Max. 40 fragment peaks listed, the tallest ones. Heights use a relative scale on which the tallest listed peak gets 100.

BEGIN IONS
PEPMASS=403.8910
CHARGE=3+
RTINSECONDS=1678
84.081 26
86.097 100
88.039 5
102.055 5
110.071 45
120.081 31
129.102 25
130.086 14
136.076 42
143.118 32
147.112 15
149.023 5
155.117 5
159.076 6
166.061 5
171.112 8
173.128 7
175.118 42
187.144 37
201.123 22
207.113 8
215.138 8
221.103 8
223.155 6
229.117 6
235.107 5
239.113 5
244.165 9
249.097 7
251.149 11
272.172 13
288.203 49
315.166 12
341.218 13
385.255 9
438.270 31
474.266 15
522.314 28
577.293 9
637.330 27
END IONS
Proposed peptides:
* ILHTAPSSDIR | probable, 90%
Mods: none; Chemical formula: C52H88N16O17; Calculated mass: 1208.6513 Da; Mass error: -0.1 ppm; Share of listed intensity explained: 33%; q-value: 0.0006; From protein: Putative p53 regulated pa26 nuclear protein sestrin (A0A3Q0KPB5); Position in protein: 91-101; Species: Schistosoma mansoni; Neutral mass: 1208.651 Da; Stretches of unproven order: I1-P6, S7-D9
Assigned peaks: 86.097 Imm-L/I | 88.039 Imm-D | 110.071 Imm-H | 175.118 y1 | 288.203 y2 | 577.293 y5

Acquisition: Organism of origin: Schistosoma mansoni. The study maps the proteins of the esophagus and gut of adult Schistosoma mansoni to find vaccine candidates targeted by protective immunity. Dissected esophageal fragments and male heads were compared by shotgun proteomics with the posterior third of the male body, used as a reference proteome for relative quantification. Recorded for this sample: material: male head; time: adult, 45 days after mouse infection; sex: male. Protein digestion was performed with trypsin.